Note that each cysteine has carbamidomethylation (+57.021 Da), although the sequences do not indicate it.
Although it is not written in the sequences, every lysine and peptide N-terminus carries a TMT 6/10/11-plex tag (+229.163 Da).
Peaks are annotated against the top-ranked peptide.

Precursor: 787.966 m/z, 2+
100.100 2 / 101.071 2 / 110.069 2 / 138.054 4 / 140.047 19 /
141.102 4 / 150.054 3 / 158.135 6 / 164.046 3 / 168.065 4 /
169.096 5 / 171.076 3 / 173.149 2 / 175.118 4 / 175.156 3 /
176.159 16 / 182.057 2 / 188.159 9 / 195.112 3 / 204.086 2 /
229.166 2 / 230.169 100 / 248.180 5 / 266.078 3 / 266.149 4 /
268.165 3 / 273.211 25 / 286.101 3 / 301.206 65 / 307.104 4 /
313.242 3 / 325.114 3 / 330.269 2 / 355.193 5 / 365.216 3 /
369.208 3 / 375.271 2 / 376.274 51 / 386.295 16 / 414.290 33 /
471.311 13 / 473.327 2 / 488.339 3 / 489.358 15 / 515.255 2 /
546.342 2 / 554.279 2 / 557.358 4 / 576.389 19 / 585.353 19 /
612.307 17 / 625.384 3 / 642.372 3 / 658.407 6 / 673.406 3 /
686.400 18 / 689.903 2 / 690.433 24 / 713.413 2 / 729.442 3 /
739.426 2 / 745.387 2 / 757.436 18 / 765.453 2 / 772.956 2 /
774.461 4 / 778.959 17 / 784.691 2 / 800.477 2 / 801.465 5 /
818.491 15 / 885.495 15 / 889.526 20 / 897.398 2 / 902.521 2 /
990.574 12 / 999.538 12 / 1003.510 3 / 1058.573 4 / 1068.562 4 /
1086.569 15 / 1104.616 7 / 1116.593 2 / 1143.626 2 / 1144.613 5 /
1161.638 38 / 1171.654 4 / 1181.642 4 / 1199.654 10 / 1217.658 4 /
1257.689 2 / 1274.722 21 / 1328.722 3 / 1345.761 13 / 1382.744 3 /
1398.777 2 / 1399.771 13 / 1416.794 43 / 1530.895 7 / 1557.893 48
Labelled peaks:
* 376.274 = y1 +K
* 489.358 = y2 +L
* 576.389 = y3 +S
* 690.433 = y4 +N
* 818.491 = y5 +Q
* 889.526 = y6 +A
* 990.574 = y7 +T
* 1104.616 = y8 +N
* 1161.638 = y9 +G
* 1274.722 = y10 +I
* 301.206 = b1 +A
* 414.290 = b2 +I
* 471.311 = b3 +G
* 585.353 = b4 +N
* 686.400 = b5 +T
* 757.436 = b6 +A
* 885.495 = b7 +Q
* 999.538 = b8 +N
* 1086.569 = b9 +S
* 1199.654 = b10 +L
* 673.406 = y4-NH3
* 800.477 = y5-H2O
* 801.465 = y5-NH3
* 1143.626 = y9-H2O
* 1144.613 = y9-NH3
* 1257.689 = y10-NH3
* 739.426 = b6-H2O
* 1068.562 = b9-H2O
* 1181.642 = b10-H2O
* 273.211 = a1
* 386.295 = a2
* 557.358 = a4
* 658.407 = a5
* 729.442 = a6
* 1058.573 = a9
* 1171.654 = a10
* 778.959 = precursor-H2O²⁺
* 101.071 = immonium Q
* 230.169 = intact tag
First choice: AIGNTAQNSLK
Match probability: 0.99
Modified residues: only the fixed ones | Matched intensity: 66% | Bonds covered: 10 of 10 | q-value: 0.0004 | Precursor neutral mass: 1573.917 Da | Order not fixed by the main ion series: none

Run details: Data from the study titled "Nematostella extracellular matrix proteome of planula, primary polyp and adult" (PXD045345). Taxon: Nematostella vectensis. Recorded for this sample: material: decellularized mesoglea (extracellular matrix). The protease used was trypsin. The experiment used Q Exactive as its mass spectrometer.